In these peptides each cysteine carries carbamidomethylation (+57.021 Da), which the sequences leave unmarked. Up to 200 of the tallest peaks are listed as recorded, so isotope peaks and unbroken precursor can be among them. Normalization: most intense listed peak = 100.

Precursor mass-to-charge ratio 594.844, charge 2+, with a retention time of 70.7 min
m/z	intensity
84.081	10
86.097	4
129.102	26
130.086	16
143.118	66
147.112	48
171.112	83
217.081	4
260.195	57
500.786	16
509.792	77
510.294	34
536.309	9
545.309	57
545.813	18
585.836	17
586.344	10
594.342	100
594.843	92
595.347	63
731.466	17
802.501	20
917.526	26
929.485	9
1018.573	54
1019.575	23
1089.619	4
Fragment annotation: 147.112 [y1 +K], 260.195 [y2 +I], 731.466 [y6], 802.501 [y7 +A], 917.526 [y8 +D], 1018.573 [y9 +T], 509.792 [y9++], 1089.619 [y10 +A], 545.309 [y10++], 171.112 [b2 +VA], 929.485 [b9], 129.102 [y1-H2O], 130.086 [y1-NH3], 500.786 [y9-H2O++], 536.309 [y10-H2O++], 143.118 [a2], 585.836 [prec-H2O++], 594.843 [prec++], 217.081 [int(TD)], 84.081 [imm(K-NH3)], 86.097 [imm(L/I)], 510.294 [y9++ 13C], 545.813 [y10++ 13C], 595.347 [prec++ 13C], 1019.575 [y9 13C]
Proposed sequence: VATDATKLEIK [firm, 99%]
Molecular formula: C52H93N13O18 | Calculated monoisotopic mass: 1187.6762 Da | Explained intensity: 89% | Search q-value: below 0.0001 | Organism: Pseudomonas putida | Order taken from the database: T6-E9

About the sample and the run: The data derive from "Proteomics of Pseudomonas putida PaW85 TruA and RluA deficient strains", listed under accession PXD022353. Sample source (organism): Pseudomonas putida KT2440. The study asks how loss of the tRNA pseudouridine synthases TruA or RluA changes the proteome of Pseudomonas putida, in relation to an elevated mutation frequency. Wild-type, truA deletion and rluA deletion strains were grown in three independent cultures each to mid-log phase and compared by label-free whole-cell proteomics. Experimental condition: strain: PaW85 (KT2440 isogenic); material: whole cells; genotype: rluA deletion; medium: M9 glucose + casamino acids; time: mid-log phase. Digest: trypsin. Instrument of acquisition: LTQ Orbitrap XL.